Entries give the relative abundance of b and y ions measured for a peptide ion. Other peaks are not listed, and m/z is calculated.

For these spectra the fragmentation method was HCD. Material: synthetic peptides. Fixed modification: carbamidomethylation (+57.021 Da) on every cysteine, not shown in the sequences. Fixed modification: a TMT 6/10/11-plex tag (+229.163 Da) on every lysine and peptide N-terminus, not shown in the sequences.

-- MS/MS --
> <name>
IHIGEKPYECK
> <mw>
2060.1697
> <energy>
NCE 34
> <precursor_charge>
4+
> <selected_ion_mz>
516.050
| m/z | Relative intensity % | annotation |
| --- | --- | --- |
| 240.66 | 26 | b(2) 2+ |
| 268.66 | 5 | y(2) 2+ |
| 297.20 | 8 | b(3) 2+ |
| 325.71 | 16 | b(4) 2+ |
| 343.25 | 24 | b(1) |
| 376.28 | 25 | y(1) |
| 379.58 | 61 | b(6) 3+ |
| 390.23 | 24 | b(5) 2+ |
| 411.93 | 12 | b(7) 3+ |
| 414.71 | 2 | y(4) 2+ |
| 463.24 | 29 | y(5) 2+ |
| 466.28 | 10 | b(8) 3+ |
| 480.31 | 100 | b(2) |
| 509.30 | 13 | b(9) 3+ |
| 527.96 | 2 | y(9) 3+ |
| 536.31 | 45 | y(2) |
| 568.86 | 66 | b(6) 2+ |
| 593.40 | 4 | b(3) |
| 641.87 | 19 | y(6) 2+ |
| 650.42 | 2 | b(4) |
| 665.35 | 33 | y(3) |
| 698.92 | 2 | b(8) 2+ |
| 706.39 | 13 | y(7) 2+ |
| 734.90 | 76 | y(8) 2+ |
| 763.44 | 3 | b(9) 2+ |
| 779.46 | 7 | b(5) |
| 791.44 | 9 | y(9) 2+ |
| 828.41 | 17 | y(4) |
| 925.47 | 29 | y(5) |

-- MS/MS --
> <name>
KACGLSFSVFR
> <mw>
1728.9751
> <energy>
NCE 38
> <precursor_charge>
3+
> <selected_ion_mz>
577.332
| m/z | Relative intensity % | annotation |
| --- | --- | --- |
| 175.12 | 100 | y(1) |
| 294.22 | 61 | b(1) 2+ |
| 322.19 | 6 | y(2) |
| 329.74 | 8 | b(2) 2+ |
| 409.75 | 12 | b(3) 2+ |
| 421.26 | 3 | y(3) |
| 438.26 | 15 | b(4) 2+ |
| 494.80 | 24 | b(5) 2+ |
| 508.29 | 7 | y(4) |
| 538.32 | 44 | b(6) 2+ |
| 587.43 | 19 | b(1) |
| 611.85 | 32 | b(7) 2+ |
| 655.37 | 58 | b(8) 2+ |
| 704.90 | 7 | b(9) 2+ |
| 742.39 | 21 | y(6) |
| 778.44 | 13 | b(10) 2+ |
| 855.47 | 5 | y(7) |
| 912.49 | 10 | y(8) |
| 1072.52 | 7 | y(9) |
| 1143.56 | 11 | y(10) |

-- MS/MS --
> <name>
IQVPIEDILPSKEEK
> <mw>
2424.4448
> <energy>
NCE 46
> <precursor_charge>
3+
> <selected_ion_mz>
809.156
| m/z | Relative intensity % | annotation |
| --- | --- | --- |
| 343.25 | 45 | b(1) |
| 376.28 | 12 | y(1) |
| 471.31 | 100 | b(2) |
| 505.32 | 8 | y(2) |
| 539.83 | 1 | y(5) 2+ |
| 570.38 | 45 | b(3) |
| 588.36 | 12 | y(6) 2+ |
| 634.36 | 6 | y(3) |
| 644.90 | 2 | y(7) 2+ |
| 667.43 | 2 | b(4) |
| 780.52 | 4 | b(5) |
| 909.56 | 2 | b(6) |
| 991.62 | 2 | y(4) |
| 1024.59 | 14 | b(7) |
| 1025.60 | 5 | b(14) 2+ |
| 1078.65 | 3 | y(5) |
| 1137.67 | 1 | b(8) |
| 1175.70 | 12 | y(6) |
| 1288.79 | 2 | y(7) |

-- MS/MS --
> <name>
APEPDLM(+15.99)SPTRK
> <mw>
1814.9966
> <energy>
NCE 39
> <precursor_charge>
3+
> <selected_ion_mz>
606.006
| m/z | Relative intensity % | annotation |
| --- | --- | --- |
| 266.69 | 6 | y(2) 2+ |
| 301.21 | 100 | b(1) |
| 365.74 | 39 | y(4) 2+ |
| 376.28 | 23 | y(1) |
| 398.26 | 4 | b(2) |
| 409.26 | 15 | y(5) 2+ |
| 527.30 | 53 | b(3) |
| 539.32 | 34 | y(7) 2+ |
| 624.36 | 1 | b(4) |
| 645.36 | 19 | y(9) 2+ |
| 709.88 | 1 | y(10) 2+ |
| 739.38 | 75 | b(5) |
| 758.41 | 20 | y(11) 2+ |
| 817.51 | 4 | y(5) |
| 852.47 | 9 | b(6) |

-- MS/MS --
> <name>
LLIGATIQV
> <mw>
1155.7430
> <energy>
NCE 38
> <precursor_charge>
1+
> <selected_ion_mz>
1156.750
| m/z | Relative intensity % | annotation |
| --- | --- | --- |
| 246.14 | 2 | y(2) |
| 343.25 | 94 | b(1) |
| 456.34 | 100 | b(2) |
| 569.42 | 35 | b(3) |
| 626.44 | 41 | b(4) |
| 697.48 | 34 | b(5) |
| 798.53 | 40 | b(6) |
| 911.61 | 5 | b(7) |
| 1039.67 | 3 | b(8) |

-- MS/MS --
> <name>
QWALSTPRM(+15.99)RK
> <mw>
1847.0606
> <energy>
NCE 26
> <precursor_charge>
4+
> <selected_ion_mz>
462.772
| m/z | Relative intensity % | annotation |
| --- | --- | --- |
| 266.69 | 5 | y(2) 2+ |
| 311.53 | 5 | y(5) 3+ |
| 358.23 | 25 | b(1) |
| 374.22 | 5 | y(7) 3+ |
| 376.28 | 27 | y(1) |
| 411.91 | 10 | y(8) 3+ |
| 466.79 | 18 | y(5) 2+ |
| 491.60 | 27 | b(10) 3+ |
| 517.31 | 5 | y(6) 2+ |
| 544.31 | 67 | b(2) |
| 560.83 | 43 | y(7) 2+ |
| 615.35 | 100 | b(3) |
| 617.37 | 22 | y(8) 2+ |
| 652.89 | 8 | y(9) 2+ |
| 728.43 | 18 | b(4) |
| 745.93 | 5 | y(10) 2+ |
| 916.51 | 5 | b(6) |

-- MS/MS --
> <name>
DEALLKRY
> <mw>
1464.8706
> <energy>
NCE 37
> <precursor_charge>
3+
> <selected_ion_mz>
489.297
| m/z | Relative intensity % | annotation |
| --- | --- | --- |
| 182.08 | 2 | y(1) |
| 338.18 | 5 | y(2) |
| 345.20 | 27 | b(1) |
| 404.77 | 3 | y(4) 2+ |
| 461.31 | 4 | y(5) 2+ |
| 474.24 | 56 | b(2) |
| 496.83 | 33 | y(6) 2+ |
| 545.28 | 100 | b(3) |
| 561.35 | 61 | y(7) 2+ |
| 564.86 | 53 | b(6) 2+ |
| 658.36 | 75 | b(4) |
| 771.45 | 19 | b(5) |
| 808.52 | 6 | y(4) |

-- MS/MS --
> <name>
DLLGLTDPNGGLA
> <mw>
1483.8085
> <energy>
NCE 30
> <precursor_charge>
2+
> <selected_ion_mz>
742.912
| m/z | Relative intensity % | annotation |
| --- | --- | --- |
| 203.14 | 10 | y(2) |
| 345.20 | 5 | b(1) |
| 458.28 | 8 | b(2) |
| 528.28 | 21 | y(6) |
| 571.37 | 23 | b(3) |
| 628.39 | 19 | b(4) |
| 643.30 | 4 | y(7) |
| 741.47 | 28 | b(5) |
| 842.52 | 28 | b(6) |
| 957.55 | 100 | b(7) |
| 1168.64 | 6 | b(9) |
| 1225.66 | 3 | b(10) |
| 1282.68 | 18 | b(11) |

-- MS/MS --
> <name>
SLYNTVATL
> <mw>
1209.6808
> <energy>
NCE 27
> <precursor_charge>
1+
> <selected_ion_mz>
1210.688
| m/z | Relative intensity % | annotation |
| --- | --- | --- |
| 317.20 | 7 | b(1) |
| 430.29 | 21 | b(2) |
| 593.35 | 30 | b(3) |
| 707.39 | 29 | b(4) |
| 808.44 | 64 | b(5) |
| 907.51 | 100 | b(6) |
| 978.55 | 81 | b(7) |
| 1079.59 | 52 | b(8) |